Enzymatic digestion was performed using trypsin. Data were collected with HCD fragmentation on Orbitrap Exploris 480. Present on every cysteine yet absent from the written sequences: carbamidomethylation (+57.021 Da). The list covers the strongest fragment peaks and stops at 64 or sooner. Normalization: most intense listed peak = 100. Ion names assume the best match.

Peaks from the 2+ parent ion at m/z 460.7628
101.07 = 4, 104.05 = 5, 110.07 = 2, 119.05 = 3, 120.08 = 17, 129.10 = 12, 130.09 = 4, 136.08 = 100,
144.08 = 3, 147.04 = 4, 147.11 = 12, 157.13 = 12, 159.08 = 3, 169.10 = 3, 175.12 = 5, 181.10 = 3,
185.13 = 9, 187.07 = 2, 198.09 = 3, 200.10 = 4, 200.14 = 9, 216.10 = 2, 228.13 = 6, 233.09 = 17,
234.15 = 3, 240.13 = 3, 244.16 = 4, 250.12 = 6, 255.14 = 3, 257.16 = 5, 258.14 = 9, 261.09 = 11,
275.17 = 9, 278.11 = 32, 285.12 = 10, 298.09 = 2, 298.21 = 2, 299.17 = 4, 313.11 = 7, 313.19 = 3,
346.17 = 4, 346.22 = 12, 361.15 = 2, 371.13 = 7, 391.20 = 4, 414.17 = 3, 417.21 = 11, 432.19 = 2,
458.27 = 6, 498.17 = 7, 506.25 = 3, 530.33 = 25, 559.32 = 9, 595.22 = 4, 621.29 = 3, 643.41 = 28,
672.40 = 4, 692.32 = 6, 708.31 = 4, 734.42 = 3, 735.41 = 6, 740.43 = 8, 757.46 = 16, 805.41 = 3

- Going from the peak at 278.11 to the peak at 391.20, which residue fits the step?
  Taking the difference yields 113.09, in agreement with leucine or isoleucine (L/I), residue mass 113.08.

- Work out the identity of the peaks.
  147.11 (y1) | 275.17 (y2) | 530.33 (y5) | 643.41 (y6) | 757.46 (y7) | 278.11 (b2) | 391.20 (b3) | 129.10 (y1-18) | 130.09 (y1-17) | 257.16 (y2-18) | 258.14 (y2-17) | 740.43 (y7-17) | 261.09 (b2-17) | 250.12 (a2) | 157.13 (int LA-28) | 185.13 (int LA) | 200.10 (int AQ) | 200.14 (int NL-28) | 228.13 (int NL) | 298.21 (int LAL) | 299.17 (int NLA) | 313.19 (int LAQ) | 101.07 (Q immonium) | 136.08 (Y immonium)

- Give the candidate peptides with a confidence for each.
  YNLALAQK (prob. 95%)
Apparently also in the isolation window: CHAEPILTSVPR [z=3] - 175.12 (y1) | 458.27 (y4) | 498.17 (b4) | 559.32 (y5) | 595.22 (b5) | 672.40 (y6) | 708.31 (b6)